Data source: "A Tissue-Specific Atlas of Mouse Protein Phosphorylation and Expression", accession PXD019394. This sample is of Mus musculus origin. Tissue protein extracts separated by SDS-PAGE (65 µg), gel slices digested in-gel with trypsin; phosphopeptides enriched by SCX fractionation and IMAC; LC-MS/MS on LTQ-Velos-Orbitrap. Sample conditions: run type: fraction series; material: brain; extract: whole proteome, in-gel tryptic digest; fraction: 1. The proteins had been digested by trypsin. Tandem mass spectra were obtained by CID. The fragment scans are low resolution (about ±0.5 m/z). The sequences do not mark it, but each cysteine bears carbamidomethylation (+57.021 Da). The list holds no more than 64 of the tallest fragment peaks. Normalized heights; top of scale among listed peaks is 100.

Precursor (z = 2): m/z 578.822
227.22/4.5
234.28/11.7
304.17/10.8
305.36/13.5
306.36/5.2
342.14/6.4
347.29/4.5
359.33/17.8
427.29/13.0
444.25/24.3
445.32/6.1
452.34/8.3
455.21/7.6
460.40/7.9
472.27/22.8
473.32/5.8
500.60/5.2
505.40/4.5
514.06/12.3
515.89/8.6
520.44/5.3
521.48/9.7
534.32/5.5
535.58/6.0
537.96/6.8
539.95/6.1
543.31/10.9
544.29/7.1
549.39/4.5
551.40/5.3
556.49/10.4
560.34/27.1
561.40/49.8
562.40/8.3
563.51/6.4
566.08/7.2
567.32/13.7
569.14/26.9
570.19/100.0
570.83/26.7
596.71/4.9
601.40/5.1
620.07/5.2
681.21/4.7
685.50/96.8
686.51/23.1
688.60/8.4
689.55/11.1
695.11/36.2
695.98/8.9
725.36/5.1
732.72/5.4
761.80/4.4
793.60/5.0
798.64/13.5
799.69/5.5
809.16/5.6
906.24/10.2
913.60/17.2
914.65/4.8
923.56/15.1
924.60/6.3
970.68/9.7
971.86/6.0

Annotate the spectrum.
y2 (234.28) | y3 (347.29) | b3 (359.33) | a4 (444.25) | y4 (460.40) | b4 (472.27) | b4 isotope (473.32) | b5-H2O (551.40) | p-H2O^2 (570.19) | y6 (685.50) | y6 isotope (686.51) | y7 (798.64) | y7 isotope (799.69) | y8 (913.60) | y8 isotope (914.65) | b8 (923.56) | b8 isotope (924.60) | y9 (970.68) | y9 isotope (971.86)

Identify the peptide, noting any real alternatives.
- WGDLPQIISK	99%

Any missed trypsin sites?
The peptide contains none.